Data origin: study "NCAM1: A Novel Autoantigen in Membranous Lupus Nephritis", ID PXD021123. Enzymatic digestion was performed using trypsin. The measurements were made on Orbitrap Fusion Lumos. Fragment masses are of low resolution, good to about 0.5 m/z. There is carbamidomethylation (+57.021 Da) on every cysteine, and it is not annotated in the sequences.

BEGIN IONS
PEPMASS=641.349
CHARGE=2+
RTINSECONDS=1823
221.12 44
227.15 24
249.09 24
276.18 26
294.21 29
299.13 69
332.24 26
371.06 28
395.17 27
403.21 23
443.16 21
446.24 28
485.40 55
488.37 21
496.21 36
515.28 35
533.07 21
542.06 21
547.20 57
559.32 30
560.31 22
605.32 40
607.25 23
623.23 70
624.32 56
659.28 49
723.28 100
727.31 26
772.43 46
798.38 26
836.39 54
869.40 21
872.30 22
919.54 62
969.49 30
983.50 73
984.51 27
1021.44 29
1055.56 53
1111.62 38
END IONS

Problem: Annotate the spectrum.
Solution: y2 (294.21), y3 (395.17), y4 (496.21), y5 (624.32), y6 (723.28), y7 (836.39), y8 (983.50), y9 (1111.62), b3 (299.13), b4 (446.24), b5 (559.32), y2-H2O (276.18), y5-NH3 (607.25), b8-H2O (869.40), y8+i (984.51)

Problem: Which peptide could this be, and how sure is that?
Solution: AVQFLVQTTM[+15.9949]K
Assignment confidence: almost certain
Other possibilities: -

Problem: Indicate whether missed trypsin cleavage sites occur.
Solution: None.

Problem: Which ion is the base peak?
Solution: m/z: 723.28 | Ion: y6 | Description: the last 6 residues (VQTTMK), charge 1+

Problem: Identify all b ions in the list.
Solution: b3, b4 and b5.